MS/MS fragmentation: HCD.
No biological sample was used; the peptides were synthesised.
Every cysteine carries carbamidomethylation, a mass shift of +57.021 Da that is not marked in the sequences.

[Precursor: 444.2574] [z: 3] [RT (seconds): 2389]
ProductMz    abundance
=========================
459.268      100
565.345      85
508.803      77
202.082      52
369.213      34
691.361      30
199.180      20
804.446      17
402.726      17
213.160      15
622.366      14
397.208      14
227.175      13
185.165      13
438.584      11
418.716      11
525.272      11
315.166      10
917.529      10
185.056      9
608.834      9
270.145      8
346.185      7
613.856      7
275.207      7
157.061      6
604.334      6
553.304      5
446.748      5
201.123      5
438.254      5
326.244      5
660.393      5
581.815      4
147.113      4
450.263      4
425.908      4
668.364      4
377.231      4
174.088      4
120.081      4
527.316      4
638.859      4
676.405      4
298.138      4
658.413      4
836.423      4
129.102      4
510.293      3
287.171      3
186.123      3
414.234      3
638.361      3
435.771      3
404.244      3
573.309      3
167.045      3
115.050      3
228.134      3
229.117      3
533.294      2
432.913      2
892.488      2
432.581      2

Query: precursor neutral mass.
1329.750 Da, where the mass equals 3 times (m/z − 1.00728).

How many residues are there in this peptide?
Residues: 12.

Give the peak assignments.
147.113 y_1 +K, 275.207 y_2 +K, 533.294 y_4 +EE, 604.334 y_5 +A, 691.361 y_6 +S, 346.185 y_6(2+), 804.446 y_7 +L, 402.726 y_7(2+), 917.529 y_8 +L, 459.268 y_8(2+), 508.803 y_9(2+) +V, 565.345 y_10(2+) +I, 377.231 y_10(3+), 622.366 y_11(2+) +N, 202.082 b_2 +SN, 315.166 b_3 +I, 414.234 b_4 +V, 527.316 b_5 +L, 129.102 y_1-H2O, 450.263 y_8-H2O(2+), 613.856 y_11-NH3(2+), 185.056 b_2-NH3, 298.138 b_3-NH3, 397.208 b_4-NH3, 510.293 b_5-NH3, 174.088 a_2, 287.171 a_3, 438.254 precursor-H2O(3+), 438.584 precursor-NH3(3+), 185.165 int. IV-CO, 199.180 int. LL-CO, 201.123 int. LS, 213.160 int. IV, 227.175 int. LL, 228.134 int. NI, 326.244 int. IVL

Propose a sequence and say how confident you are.
SNIVLLSAEEKK, high